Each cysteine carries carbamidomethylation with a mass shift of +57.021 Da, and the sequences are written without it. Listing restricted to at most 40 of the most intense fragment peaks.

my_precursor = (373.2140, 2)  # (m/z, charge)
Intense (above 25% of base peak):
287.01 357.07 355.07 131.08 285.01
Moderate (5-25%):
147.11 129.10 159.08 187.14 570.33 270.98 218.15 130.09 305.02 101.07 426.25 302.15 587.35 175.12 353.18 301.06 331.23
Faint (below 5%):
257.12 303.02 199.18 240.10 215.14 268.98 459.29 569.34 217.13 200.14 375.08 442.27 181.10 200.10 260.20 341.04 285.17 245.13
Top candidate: SAQQLAK
How sure: 99%
Elemental formula: C31H56N10O11
Monoisotopic mass: 744.4130 Da
Precursor mass error: +0.6 ppm
Bonds covered: 5 of 6
Fragment assignments:
Imm-Q: 101.07
y_1-H2O: 129.10
y_1-NH3: 130.09
a_2: 131.08
y_1: 147.11
b_2: 159.08
y_2-H2O: 200.14
y_2: 218.15
y_3: 331.23
y_4-NH3: 442.27
y_4: 459.29
y_5-NH3: 570.33
y_5: 587.35

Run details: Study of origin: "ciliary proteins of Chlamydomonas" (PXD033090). Biological source: Chlamydomonas reinhardtii. The study asks how different transition zone proteins control the protein composition of cilia in Chlamydomonas reinhardtii. Cilia were isolated from wild type and three transition zone mutants (tctn1, cep290, nphp4) and profiled by label-free proteomics. The sample: strain: 21gr (CC-1690, mt+); genotype: wild type; material: cilia. Protease used: trypsin. MS instrument: Q Exactive HF | fragmentation: HCD.